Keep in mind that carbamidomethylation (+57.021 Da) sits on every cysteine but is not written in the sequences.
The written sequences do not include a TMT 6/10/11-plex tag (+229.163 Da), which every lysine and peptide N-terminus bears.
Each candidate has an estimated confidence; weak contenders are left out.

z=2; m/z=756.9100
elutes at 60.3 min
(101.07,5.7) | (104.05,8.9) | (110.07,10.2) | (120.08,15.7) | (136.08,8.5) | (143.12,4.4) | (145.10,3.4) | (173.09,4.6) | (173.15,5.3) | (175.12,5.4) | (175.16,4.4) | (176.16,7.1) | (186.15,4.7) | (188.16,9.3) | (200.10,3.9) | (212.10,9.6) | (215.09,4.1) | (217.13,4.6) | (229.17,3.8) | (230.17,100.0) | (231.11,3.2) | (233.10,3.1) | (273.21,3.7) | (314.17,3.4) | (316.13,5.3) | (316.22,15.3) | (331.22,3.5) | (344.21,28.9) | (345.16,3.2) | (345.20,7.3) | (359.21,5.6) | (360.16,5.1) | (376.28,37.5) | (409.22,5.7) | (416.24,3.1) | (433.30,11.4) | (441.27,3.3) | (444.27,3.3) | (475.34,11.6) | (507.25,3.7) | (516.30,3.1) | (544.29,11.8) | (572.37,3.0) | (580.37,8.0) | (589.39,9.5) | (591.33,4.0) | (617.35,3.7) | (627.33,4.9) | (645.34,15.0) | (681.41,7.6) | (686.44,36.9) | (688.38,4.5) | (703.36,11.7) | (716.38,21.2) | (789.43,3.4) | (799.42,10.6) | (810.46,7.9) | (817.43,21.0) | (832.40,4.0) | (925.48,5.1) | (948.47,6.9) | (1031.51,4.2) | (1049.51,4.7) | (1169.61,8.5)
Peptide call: NPFDETFGK - firm, 99%
Modified residues: only the fixed ones
Formula: C64[13C]8H107N13[15N]2O20
Monoisotopic mass: 1511.8026 Da
Precursor error: +1.9 ppm
Matched intensity: 44%
Bonds covered: 8 of 8
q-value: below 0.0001
Protein: Inner nuclear membrane protein Man1 (Lemd3, Q9WU40)
Species: Mus musculus
Observed mass: 1511.805 Da
Order not fixed by the main ion series: none
Fragment matches: 120.08 [imm(F)], 230.17 [tag ion], 316.22 [a1], 344.21 [b1], 360.16 [internal PFD], 376.28 [y1], 433.30 [y2], 441.27 [b2], 580.37 [y3], 681.41 [y4], 703.36 [b4], 810.46 [y5], 832.40 [b5], 925.48 [y6], 1169.61 [y8]

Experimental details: Species: Mus musculus. Recorded for this sample: material: skeletal muscle. Digestion protease: trypsin. The peptides were measured on Q Exactive HF.